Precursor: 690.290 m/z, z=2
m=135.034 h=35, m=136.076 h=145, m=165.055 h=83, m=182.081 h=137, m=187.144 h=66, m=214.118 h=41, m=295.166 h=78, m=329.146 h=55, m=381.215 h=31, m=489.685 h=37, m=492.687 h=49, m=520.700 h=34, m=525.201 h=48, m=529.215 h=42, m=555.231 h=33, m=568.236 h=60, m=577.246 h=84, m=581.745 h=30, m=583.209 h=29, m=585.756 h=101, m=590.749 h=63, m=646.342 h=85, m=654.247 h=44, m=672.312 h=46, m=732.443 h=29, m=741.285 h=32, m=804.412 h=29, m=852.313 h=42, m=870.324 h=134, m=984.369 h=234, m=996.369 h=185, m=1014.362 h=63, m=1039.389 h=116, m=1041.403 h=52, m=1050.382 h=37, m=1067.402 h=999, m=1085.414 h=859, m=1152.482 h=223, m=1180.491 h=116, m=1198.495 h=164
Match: ASEDNHSENTLY
Conf.: 99%
PTMs: none
Chemical formula: C56H82N16O25
Bonds covered: 6 of 11
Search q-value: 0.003
Protein match: Serum response factor-binding protein 1 (SRFBP1, Q8NEF9)
Protein positions: 139-150
Labelled peaks:
y1: 182.081
y2: 295.166
b6: 654.247
b7: 741.285
b8: 870.324
b9: 984.369
b9 2+: 492.687
b10: 1085.414
b11: 1198.495
b8-H2O: 852.313
b10-H2O: 1067.402
b11-H2O: 1180.491
b11-H2O 2+: 590.749
imm. Y: 136.076

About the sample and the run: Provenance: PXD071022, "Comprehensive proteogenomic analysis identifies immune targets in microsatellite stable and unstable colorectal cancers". The sample was prepared from Homo sapiens. The sample: material: primary tumor tissue (large intestine); clinical group: colorectal adenocarcinoma; extract: HLA class I peptides (W6/32 immunoprecipitation). Measurement was carried out with no protease digestion. Data were collected on Orbitrap Ascend.